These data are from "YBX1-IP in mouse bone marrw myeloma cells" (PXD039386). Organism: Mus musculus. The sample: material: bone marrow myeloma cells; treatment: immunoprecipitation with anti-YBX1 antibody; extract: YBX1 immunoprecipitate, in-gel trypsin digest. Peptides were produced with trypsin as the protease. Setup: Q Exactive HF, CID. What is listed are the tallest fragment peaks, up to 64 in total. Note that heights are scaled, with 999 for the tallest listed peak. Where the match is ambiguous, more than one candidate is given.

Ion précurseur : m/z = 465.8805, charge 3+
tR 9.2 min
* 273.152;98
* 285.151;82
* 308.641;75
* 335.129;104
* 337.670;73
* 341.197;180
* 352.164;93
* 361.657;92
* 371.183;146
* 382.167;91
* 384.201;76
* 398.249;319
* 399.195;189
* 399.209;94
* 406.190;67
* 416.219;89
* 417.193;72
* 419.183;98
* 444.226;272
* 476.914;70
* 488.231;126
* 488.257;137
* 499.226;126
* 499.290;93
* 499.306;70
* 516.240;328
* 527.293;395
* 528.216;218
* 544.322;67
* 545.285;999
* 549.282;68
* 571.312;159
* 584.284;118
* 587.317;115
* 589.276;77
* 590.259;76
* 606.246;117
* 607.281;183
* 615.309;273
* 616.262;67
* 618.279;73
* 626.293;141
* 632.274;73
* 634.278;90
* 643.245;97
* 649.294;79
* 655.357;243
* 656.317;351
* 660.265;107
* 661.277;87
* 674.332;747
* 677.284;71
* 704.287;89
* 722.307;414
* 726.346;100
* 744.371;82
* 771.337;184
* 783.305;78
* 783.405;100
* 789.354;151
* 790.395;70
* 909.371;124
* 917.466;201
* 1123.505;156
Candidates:
1. (cam)-SKGNYDEGFGHK (prob. 0.80)
2. SK(cam)GNYDEGFGHK (prob. 0.05)
3. none of these (prob. 0.15)
Too few site-determining ions to place the modification firmly.
Peak annotations under the best match:
m/z 273.152: b2
m/z 337.670: y6²⁺
m/z 341.197: y3
m/z 361.657: b6²⁺
m/z 444.226: b4
m/z 488.257: y4
m/z 528.216: b9²⁺
m/z 545.285: y5
m/z 589.276: b5-H2O
m/z 590.259: b5-NH3
m/z 607.281: b5
m/z 616.262: b11-H2O²⁺
m/z 626.293: y11²⁺
m/z 656.317: y6-H2O
m/z 674.332: y6
m/z 704.287: b6-H2O
m/z 722.307: b6
m/z 771.337: y7-H2O
m/z 789.354: y7